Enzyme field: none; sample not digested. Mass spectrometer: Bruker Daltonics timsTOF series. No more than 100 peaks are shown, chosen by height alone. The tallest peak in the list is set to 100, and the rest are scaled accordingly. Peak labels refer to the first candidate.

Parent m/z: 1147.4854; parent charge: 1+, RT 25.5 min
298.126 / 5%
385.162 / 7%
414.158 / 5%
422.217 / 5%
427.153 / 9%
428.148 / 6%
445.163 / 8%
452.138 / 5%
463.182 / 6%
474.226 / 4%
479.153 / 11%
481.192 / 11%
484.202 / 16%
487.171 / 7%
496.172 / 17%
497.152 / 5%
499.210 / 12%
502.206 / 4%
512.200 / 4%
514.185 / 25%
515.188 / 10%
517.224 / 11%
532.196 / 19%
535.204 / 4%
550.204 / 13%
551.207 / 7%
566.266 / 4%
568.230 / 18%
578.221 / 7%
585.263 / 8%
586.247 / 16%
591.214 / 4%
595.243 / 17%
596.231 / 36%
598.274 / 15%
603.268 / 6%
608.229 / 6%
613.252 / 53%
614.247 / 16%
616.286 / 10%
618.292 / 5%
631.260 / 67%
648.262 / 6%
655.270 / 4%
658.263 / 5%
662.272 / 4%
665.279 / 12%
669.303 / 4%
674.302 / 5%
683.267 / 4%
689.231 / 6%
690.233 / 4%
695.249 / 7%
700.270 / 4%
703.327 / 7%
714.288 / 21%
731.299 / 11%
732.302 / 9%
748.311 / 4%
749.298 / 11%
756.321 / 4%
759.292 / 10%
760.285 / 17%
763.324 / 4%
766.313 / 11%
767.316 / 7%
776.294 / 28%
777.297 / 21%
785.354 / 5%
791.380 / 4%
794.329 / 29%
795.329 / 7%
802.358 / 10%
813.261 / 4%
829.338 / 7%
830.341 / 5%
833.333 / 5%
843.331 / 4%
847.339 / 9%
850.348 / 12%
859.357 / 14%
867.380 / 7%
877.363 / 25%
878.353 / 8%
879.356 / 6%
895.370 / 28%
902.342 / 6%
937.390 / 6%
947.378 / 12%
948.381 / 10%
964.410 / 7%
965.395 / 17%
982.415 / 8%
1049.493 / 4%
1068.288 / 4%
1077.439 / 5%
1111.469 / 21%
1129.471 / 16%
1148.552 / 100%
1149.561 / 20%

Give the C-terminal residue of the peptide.
Phenylalanine, i.e. F.

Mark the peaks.
631.26 b(6); 613.25 b(6)-18; 794.33 b(7); 895.37 b(8); 514.19 b(5)-18; 877.36 b(8)-18; 532.20 b(5); 1129.47 parent-18; 614.25 b(6)-17; 598.27 y(5)-18; 499.21 y(4)-18; 517.22 y(4); 515.19 b(5)-18+i; 616.29 y(5); 878.35 b(8)-17; 982.42 b(9); 445.16 b(4); 964.41 b(9)-18; 703.33 y(6); 867.38 a(8); 795.33 b(7)+i; 603.27 a(6); 879.36 b(8)-17+i

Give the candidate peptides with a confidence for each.
ESNNSVYTSF (prob. 99%)

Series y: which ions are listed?
y4, y5 and y6.

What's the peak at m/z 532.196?
m/z 532.196, ion b(5), the first 5 residues (ESNNS), charge 1+.